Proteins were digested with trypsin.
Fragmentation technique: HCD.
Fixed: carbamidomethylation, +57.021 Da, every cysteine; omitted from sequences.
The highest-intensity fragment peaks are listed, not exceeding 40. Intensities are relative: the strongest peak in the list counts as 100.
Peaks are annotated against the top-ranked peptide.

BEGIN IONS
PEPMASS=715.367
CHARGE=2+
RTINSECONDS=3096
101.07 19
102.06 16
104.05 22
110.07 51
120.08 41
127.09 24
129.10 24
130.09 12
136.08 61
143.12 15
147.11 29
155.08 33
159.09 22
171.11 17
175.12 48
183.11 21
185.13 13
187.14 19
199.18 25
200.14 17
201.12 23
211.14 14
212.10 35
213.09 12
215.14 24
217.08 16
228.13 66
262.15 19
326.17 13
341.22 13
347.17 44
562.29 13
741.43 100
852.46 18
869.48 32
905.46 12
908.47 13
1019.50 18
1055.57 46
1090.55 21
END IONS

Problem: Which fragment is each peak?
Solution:
- y1, 175.12
- y6, 741.43
- y7, 869.48
- y8, 1055.57
- b2, 155.08
- b3, 212.10
- y7-NH3, 852.46
- a2, 127.09
- Imm-Q, 101.07
- Imm-Y, 136.08
- Imm-W, 159.09

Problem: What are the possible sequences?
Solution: GPGYWQPLIQDR
Probability: 0.99